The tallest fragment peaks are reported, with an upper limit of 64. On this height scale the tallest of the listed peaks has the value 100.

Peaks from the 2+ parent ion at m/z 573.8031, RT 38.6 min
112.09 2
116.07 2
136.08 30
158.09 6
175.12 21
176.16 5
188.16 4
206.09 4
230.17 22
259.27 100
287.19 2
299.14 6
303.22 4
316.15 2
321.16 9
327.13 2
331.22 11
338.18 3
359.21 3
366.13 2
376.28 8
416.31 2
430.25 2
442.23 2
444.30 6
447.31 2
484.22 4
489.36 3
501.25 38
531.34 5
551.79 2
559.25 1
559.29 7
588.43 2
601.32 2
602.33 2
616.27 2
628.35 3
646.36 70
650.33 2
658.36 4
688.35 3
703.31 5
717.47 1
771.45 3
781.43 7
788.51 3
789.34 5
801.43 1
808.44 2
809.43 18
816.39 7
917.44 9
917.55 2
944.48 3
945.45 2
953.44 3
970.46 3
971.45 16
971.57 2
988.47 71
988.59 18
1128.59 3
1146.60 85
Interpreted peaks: y1 = 175.12, y2 = 338.18, y3 = 501.25, y4 = 616.27, y5 = 703.31, y6 = 816.39, b1 = 331.22, b2 = 444.30, b3 = 531.34, b4 = 646.36, b5 = 809.43, y1-NH3 = 158.09, y2-NH3 = 321.16, y3-NH3 = 484.22, b4-H2O = 628.35, a1 = 303.22, a2 = 416.31, a5 = 781.43, parent = 1146.60, int(ISD) = 316.15, int(SDY) = 366.13, imm R-NH3 = 112.09, imm Y = 136.08, tag ion = 230.17
Proposed sequence: [+229.1629]-TISDYYR
Confidence: 0.99
Also possible: none found
Chemical formula: C49[13C]4H80N11[15N]O16 | Monoisotopic mass: 1145.5920 Da | Error: -0.3 ppm | Share of listed intensity explained: 54% | Bond coverage: 6 of 6 | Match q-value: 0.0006 | Protein match: FMN reductase (NADPH) (nfrA1, P39605) | Neutral mass: 1145.592 Da

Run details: The sample was taken from Bacillus subtilis PY79. Experimental condition: strain: PY79; material: mature spores; extract: high pH reversed-phase peptide fraction; fraction: 2. Enzyme: trypsin. The instrument in this experiment was Orbitrap Fusion.